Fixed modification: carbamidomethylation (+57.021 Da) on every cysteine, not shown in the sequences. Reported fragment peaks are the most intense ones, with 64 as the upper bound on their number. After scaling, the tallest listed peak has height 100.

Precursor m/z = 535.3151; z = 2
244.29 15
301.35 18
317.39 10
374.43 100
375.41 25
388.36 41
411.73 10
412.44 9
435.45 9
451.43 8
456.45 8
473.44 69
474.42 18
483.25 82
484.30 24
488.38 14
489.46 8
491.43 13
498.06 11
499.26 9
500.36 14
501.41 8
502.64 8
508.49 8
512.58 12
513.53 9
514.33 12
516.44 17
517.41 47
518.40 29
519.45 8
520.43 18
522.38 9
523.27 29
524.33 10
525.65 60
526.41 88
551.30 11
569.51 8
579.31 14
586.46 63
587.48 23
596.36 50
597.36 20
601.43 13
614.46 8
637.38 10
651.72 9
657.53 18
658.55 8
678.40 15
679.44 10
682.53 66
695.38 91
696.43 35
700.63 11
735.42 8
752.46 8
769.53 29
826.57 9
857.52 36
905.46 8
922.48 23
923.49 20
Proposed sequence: VLDKLLSGPQ [99%]
Modifications: none
Molecular formula: C48H84N12O15
Share of listed intensity explained: 22%
Bonds covered: 6 of 9
Stretches of unproven order: V1-L2, D3-K4, P9-Q10
Ions assigned: 244.29 = y2, 388.36 = y4, 614.46 = y6, 857.52 = y8, 456.45 = b4, 569.51 = b5, 682.53 = b6, 769.53 = b7, 826.57 = b8, 551.30 = b5-H2O, 752.46 = b7-NH3, 905.46 = b9-H2O, 526.41 = p-H2O++

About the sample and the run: The sample comes from Magallana gigas. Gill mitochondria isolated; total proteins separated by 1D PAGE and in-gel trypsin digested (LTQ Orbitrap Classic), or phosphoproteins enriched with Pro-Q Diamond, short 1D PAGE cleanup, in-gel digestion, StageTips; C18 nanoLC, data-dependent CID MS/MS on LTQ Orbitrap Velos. The sample: material: gill mitochondria; extract: phosphoprotein-enriched mitochondrial proteins. Protein digestion was performed with trypsin. MS2 resolution: low (0.5 m/z tolerance).